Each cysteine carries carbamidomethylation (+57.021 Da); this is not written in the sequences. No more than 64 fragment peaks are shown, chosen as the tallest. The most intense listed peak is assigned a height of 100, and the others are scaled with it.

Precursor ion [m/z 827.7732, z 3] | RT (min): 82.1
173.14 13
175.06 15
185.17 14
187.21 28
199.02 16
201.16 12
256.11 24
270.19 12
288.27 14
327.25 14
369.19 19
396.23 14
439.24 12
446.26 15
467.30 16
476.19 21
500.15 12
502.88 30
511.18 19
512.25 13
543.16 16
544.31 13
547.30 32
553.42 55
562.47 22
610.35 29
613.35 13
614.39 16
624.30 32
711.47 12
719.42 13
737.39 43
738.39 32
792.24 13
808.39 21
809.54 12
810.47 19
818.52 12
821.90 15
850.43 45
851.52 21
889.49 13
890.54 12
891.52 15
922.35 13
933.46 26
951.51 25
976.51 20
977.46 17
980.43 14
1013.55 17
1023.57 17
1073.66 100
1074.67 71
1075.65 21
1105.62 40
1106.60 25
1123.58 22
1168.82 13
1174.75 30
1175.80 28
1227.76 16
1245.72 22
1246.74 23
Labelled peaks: y3 +WLK 446.26, y4 +T 547.30, y7 +ATV 818.52, y8 +A 889.49, y9 +S 976.51, y10 +P 1073.66, y11 +T 1174.75, y12 +A 1245.72, b3 +EHE 396.23, b4 +D 511.18, b4^2 256.11, b5 +I 624.30, b6 +I 737.39, b6^2 369.19, b7 +L 850.43, b8 +T 951.51, b8^2 476.19, b10 +AT 1123.58, b10^2 562.47, b6-18 719.42, b8-18 933.46, b10-18 1105.62, p-18^3 821.90, b7+i 851.52, y10+i 1074.67, b10-18+i 1106.60, y11+i 1175.80
Possible sequences:
  EHEDIILTATLATPSAATVTWLK	0.90
Mods: none | Calculated mass: 2480.3163 Da | Mass error: -7.4 ppm | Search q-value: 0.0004 | Organism: Homo sapiens | Neutral mass: 2480.298 Da

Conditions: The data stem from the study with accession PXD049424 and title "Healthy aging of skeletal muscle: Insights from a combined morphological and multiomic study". Sample source (organism): Homo sapiens. Conditions of this sample: material: skeletal muscle biopsy; clinical group: healthy (no neuromuscular disorder); extract: whole tissue protein lysate, tryptic digest. The proteins underwent trypsin digestion. The instrument was Orbitrap Fusion Lumos, and the fragmentation method was HCD. Fragment masses are of low resolution, good to about 0.5 m/z.